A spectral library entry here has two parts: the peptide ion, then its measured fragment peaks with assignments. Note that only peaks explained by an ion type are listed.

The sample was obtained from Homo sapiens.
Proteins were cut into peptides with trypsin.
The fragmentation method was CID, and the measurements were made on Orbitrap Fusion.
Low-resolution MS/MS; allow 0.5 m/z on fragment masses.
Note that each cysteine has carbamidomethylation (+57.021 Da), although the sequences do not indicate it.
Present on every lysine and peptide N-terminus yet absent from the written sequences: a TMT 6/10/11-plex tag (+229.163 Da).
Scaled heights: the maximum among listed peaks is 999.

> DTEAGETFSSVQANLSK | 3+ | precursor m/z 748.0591
376.36	190	y1
463.37	382	y2
464.31	56	y2 isotope
531.97	135	b8-H2O²⁺
540.88	74	b8²⁺
575.34	41	b3
576.71	218	y3
584.47	65	b9²⁺
668.53	331	b11-H2O²⁺
690.40	169	y4
691.45	42	y4 isotope
732.27	126	b12-H2O²⁺
761.62	186	y5
776.98	367	b13²⁺
832.28	90	b6
890.50	999	b15²⁺
925.26	132	b16-H2O²⁺
933.90	377	b16²⁺
Estimated confidence: 0.99

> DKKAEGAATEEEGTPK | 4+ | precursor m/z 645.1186
237.56	55	y2²⁺
564.00	132	b10³⁺
574.65	25	y3
607.01	301	b11³⁺
613.49	77	y4-H2O
649.98	102	b12³⁺ or b6-H2O²⁺
669.07	217	b13³⁺
702.72	999	b2
742.61	32	y5-H2O
780.67	35	b9²⁺
845.24	76	b10²⁺
909.67	122	b11²⁺
974.30	112	b12²⁺
1002.63	59	b13²⁺
1053.25	94	b14²⁺
Estimated confidence: 0.99

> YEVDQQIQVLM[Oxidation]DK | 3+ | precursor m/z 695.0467
376.29	141	y1
491.31	87	y2
553.62	153	b7²⁺
617.56	85	b8²⁺
638.39	137	y3
667.04	303	b9²⁺
673.97	999	y9²⁺
731.82	35	y10²⁺
751.42	126	y4
Estimated confidence: 0.99

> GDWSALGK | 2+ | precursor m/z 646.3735
287.37	70	b1
376.38	133	y1
402.40	943	b2
403.25	101	b2 isotope
433.41	412	y2
434.44	32	y2 isotope
546.49	316	y3
547.57	32	y3 isotope
560.23	93	a3
588.37	175	b3
617.68	313	y4
637.56	254	prec-H2O²⁺
657.32	33	b4-H2O
675.36	195	b4
676.36	36	b4 isotope
704.46	347	y5
705.62	43	y5 isotope
718.52	82	a5
728.32	38	b5-H2O
746.51	340	b5
831.52	63	a6
859.69	337	b6
890.40	999	y6
916.44	119	b7
1005.49	95	y7
Estimated confidence: 0.99

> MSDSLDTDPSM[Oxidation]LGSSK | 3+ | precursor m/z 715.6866
376.38	358	y1
445.30	54	y2-H2O
463.37	298	y2
526.50	689	y8²⁺
539.02	66	b8-H2O²⁺
550.44	228	y3
551.49	54	y3 isotope
574.96	74	y9-H2O²⁺
584.07	116	y9²⁺
589.30	248	y4-H2O
596.52	85	b9²⁺
607.41	804	y4
608.42	141	y4 isotope
630.95	117	b10-H2O²⁺
634.48	70	y10²⁺
639.69	59	b10²⁺
683.01	67	y11-H2O²⁺
720.38	104	y5
760.94	180	b12-H2O²⁺
763.30	149	b5
769.96	999	b12²⁺
798.60	570	b13²⁺
832.97	124	b14-H2O²⁺
842.05	329	b14²⁺
867.49	125	y6
876.47	300	b15-H2O²⁺
878.31	122	b6
Estimated confidence: 0.99